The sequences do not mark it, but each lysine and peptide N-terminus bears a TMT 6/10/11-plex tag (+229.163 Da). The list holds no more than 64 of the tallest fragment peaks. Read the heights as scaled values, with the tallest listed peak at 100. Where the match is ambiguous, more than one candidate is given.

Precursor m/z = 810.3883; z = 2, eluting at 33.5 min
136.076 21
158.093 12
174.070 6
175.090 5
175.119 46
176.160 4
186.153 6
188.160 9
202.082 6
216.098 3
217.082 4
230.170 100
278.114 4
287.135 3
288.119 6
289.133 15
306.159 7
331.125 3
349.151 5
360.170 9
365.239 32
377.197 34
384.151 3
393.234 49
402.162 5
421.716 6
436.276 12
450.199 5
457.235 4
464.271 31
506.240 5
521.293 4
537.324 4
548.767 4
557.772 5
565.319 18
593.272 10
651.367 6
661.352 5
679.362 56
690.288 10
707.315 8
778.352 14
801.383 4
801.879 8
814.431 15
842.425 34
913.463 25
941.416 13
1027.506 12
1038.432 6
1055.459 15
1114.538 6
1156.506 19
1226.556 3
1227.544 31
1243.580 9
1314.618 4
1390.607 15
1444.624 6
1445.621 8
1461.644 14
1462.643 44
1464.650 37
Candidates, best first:
  YATNYANSEAMR - almost certain
Modified residues: only the fixed ones
Chemical formula: C66[13C]4H107N18[15N]O23S
Monoisotopic mass: 1618.7612 Da
Precursor error: +0.5 ppm
Matched intensity: 81%
From protein: Trans-1,2-dihydrobenzene-1,2-diol dehydrogenase (Dmel\CG3609, Q9VQB4)
Position in protein: 276-287
Observed mass: 1618.762 Da
Residues the ladder does not order: none
Fragment matches: imm Y = 136.076 | y1-NH3 = 158.093 | y1 = 175.119 | internal-NS = 202.082 | internal-TN = 216.098 | internal-SE = 217.082 | tag ion = 230.170 | internal-NY = 278.114 | internal-ATN = 287.135 | internal-SEA = 288.119 | y2-NH3 = 289.133 | y2 = 306.159 | internal-NSE = 331.125 | internal-NYA = 349.151 | y3-NH3 = 360.170 | a1 = 365.239 | y3 = 377.197 | b1 = 393.234 | internal-ANSE = 402.162 | a2 = 436.276 | internal-ATNY = 450.199 | b2 = 464.271 | y4 = 506.240 | a3 = 537.324 | b3 = 565.319 | y5 = 593.272 | a4 = 651.367 | b4-H2O = 661.352 | b4 = 679.362 | y6-NH3 = 690.288 | y6 = 707.315 | y7 = 778.352 | parent-H2O 2+ = 801.383 | parent-NH3 2+ = 801.879 | a5 = 814.431 | b5 = 842.425 | b6 = 913.463 | y8 = 941.416 | b7 = 1027.506 | y9-NH3 = 1038.432 | y9 = 1055.459 | b8 = 1114.538 | y10 = 1156.506 | b9-NH3 = 1226.556 | y11 = 1227.544 | b9 = 1243.580 | b10 = 1314.618

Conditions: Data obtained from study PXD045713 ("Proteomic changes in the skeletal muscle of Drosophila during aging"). The sample originates from Drosophila melanogaster. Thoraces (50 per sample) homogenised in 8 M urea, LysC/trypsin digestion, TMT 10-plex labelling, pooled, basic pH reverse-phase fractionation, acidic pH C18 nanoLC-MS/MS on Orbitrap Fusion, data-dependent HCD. Recorded for this sample: run type: fraction series; strain: w1118; material: thorax (skeletal muscle), male; mixed conditions: age 1 week and 8 weeks; fraction: 15. The peptides result from digestion with trypsin. The measurements used Orbitrap Fusion as the mass spectrometer and HCD for fragmentation.